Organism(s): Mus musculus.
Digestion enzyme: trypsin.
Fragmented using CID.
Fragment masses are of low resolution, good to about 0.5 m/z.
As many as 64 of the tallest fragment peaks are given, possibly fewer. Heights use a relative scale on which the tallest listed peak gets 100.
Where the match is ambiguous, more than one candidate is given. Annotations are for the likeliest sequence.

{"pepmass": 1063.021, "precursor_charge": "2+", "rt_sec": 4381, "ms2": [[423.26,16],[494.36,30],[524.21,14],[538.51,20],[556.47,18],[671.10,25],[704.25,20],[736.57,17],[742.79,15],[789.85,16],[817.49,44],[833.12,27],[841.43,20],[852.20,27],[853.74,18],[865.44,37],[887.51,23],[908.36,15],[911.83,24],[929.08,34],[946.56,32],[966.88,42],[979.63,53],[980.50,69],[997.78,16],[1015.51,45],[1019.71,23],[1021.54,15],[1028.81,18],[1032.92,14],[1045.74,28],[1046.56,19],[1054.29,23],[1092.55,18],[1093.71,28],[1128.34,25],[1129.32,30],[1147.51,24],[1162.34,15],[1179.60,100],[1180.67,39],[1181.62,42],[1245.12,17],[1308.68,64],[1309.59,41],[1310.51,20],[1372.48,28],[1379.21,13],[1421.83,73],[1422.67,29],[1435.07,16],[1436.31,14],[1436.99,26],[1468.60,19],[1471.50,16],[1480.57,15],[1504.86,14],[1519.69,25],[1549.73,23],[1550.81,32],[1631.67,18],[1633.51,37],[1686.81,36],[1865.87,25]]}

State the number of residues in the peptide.
Its length is 18 residues.

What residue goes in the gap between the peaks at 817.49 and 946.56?
Observed 129.07, residue mass 129.04, matched to glutamate (E).

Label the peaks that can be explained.
y3 +YLK (423.26), y4 +A (494.36), y6 +EL (736.57), y7 +E (865.44), y8 +N (979.63), y9 +L (1092.55), y10 +S (1179.60), y11 +E (1308.68), y12 +I (1421.83), y13 +Q (1549.73), y17++ (1019.71), b6 (704.25), b7 +I (817.49), b8 +E (946.56), b14 (1631.67), b16 +AY (1865.87), b9-H2O (1015.51), parent-H2O++ (1054.29), y10 isotope (1180.67), y11 isotope (1309.59), y12 isotope (1422.67)

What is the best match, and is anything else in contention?
SDLEMQIESLNEELAYLK
Conf.: very strong, 99%
Also possible: none

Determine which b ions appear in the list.
b6, b7, b8, b14 and b16.

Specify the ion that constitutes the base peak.
Assignment for m/z 1179.60: y10, i.e. the last 10 residues (SLNEELAYLK), charge 1+.

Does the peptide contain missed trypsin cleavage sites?
None were missed.

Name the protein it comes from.
Keratin, type I cytoskeletal 10 (Krt10, P02535), residues 265 to 282.